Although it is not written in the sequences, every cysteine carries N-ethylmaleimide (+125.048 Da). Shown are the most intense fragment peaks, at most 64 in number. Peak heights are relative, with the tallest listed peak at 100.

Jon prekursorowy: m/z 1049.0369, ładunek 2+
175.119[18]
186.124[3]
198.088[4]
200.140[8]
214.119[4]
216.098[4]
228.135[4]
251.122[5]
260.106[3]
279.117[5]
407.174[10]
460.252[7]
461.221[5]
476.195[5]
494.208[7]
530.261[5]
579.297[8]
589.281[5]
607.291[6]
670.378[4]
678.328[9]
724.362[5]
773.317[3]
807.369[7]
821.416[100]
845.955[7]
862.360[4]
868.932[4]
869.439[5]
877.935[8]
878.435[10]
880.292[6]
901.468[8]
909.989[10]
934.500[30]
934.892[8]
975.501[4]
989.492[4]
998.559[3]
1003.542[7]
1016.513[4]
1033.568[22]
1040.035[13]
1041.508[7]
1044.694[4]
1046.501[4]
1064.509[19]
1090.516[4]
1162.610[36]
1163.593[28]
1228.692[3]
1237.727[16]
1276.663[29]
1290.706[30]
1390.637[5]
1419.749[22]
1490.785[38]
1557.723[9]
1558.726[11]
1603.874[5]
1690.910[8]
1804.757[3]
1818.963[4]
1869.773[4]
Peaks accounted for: 175.12 -> y1 +R; 460.25 -> y4 +GVE; 724.36 -> y6 +YT; 821.42 -> y7 +P; 934.50 -> y8 +I; 1033.57 -> y9 +V; 1162.61 -> y10 +E; 1290.71 -> y11 +K; 1419.75 -> y12 +E; 1490.79 -> y13 +A; 1603.87 -> y14 +L; 1690.91 -> y15 +S; 845.96 -> y15^2+; 1818.96 -> y16 +Q; 909.99 -> y16^2+; 975.50 -> y17^2+ +M; 279.12 -> b2 +FM; 407.17 -> b3 +Q; 494.21 -> b4 +S; 607.29 -> b5 +L; 678.33 -> b6 +A; 807.37 -> b7 +E; 1064.51 -> b9 +KE; 1276.66 -> b11 +VI; 901.47 -> y16-NH3^2+; 476.20 -> b4-H2O; 589.28 -> b5-H2O; 1046.50 -> b9-H2O; 251.12 -> a2; 579.30 -> a5; 1040.04 -> precursor-H2O^2+; 198.09 -> internal-QS-H2O; 216.10 -> internal-QS; 260.11 -> internal-MQ
Top candidate: FMQSLAEKEVIPYTGVER
Confidence in the match: secure
Formula: C94H149N23O29S
Theoretical neutral mass: 2096.0612 Da
Precursor error: -0.9 ppm
Intensity explained: 72%
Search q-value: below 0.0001

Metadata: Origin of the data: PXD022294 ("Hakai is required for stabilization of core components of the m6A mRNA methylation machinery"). Derived from Drosophila melanogaster. Recorded for this sample: strain: S2R+; material: cells; genotype: control knockdown (lacZ dsRNA). Proteins were cut into peptides with trypsin. Fragmentation: HCD; instrument: Q Exactive Plus.